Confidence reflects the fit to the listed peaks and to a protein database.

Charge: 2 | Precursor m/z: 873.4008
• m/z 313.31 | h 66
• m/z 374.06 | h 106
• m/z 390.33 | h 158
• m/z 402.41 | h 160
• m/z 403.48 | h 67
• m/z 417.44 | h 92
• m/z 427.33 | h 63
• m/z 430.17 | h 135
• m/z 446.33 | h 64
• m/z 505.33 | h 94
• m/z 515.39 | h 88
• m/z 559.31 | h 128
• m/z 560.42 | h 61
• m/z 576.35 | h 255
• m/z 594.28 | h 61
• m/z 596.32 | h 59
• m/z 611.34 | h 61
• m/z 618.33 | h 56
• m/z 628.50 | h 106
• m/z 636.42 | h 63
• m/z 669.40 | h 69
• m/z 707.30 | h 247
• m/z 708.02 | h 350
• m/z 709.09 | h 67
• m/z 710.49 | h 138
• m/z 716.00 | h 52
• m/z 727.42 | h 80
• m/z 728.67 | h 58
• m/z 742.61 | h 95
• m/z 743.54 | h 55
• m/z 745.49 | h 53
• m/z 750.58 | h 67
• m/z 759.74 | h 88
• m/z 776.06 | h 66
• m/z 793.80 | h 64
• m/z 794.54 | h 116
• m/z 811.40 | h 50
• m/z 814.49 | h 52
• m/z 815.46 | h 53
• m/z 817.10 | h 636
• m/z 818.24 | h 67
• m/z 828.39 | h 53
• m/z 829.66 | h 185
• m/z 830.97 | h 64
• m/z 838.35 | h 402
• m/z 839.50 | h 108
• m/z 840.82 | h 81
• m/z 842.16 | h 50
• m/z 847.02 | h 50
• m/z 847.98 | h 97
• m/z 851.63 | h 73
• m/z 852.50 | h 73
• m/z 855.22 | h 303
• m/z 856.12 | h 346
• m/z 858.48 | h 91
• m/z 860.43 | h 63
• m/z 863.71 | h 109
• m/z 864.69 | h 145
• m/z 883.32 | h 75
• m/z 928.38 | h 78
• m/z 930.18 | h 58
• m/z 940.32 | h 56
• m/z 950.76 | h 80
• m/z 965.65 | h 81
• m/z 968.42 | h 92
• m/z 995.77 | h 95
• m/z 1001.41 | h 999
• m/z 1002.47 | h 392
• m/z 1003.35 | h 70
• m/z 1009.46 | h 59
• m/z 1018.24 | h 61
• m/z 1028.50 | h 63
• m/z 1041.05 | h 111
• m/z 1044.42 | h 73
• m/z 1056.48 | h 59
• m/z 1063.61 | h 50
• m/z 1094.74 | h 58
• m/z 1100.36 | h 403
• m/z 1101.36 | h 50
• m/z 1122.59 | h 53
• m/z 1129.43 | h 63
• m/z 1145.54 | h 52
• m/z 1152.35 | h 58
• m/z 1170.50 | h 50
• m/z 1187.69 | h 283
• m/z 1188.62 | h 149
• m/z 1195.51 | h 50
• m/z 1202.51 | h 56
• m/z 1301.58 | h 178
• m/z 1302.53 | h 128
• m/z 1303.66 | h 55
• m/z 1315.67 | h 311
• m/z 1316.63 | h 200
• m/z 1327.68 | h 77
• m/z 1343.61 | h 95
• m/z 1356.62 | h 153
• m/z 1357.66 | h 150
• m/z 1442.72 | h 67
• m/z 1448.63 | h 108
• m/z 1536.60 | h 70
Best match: LPSFNSVYMMADSGAR
ID confidence: very strong, 99%
Runners-up: none
Mods: none
Elemental formula: C75H116N20O24S2
Theoretical neutral mass: 1744.7913 Da
Share of listed intensity explained: 42%
Backbone bonds with an ion: 11 of 15
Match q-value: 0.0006
Measured neutral mass: 1744.787 Da
Stretches of unproven order: P2-S3, S13-R16
Ion assignments: 1001.41 y9; 817.10 y15++; 1100.36 y10; 838.35 y8; 1002.47 y9 13C; 576.35 y6; 707.30 y7; 1301.58 y12; 390.33 y4; 1356.62 b12; 1357.66 b12 13C; 864.69 precursor-H2O++; 559.31 b5; 1302.53 y12 13C; 839.50 y8 13C; 1448.63 y13; 505.33 y5; 727.42 b7-H2O; 427.33 b4-H2O; 560.42 b5 13C; 594.28 y11++; 618.33 a6; 745.49 b7; 1101.36 y10 13C

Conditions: Organisms in this study: Bathymodiolus thermophilus and Bathymodiolus azoricus. Experimental condition: material: gill tissue. Protease: trypsin. Fragment masses are of low resolution, good to about 0.5 m/z.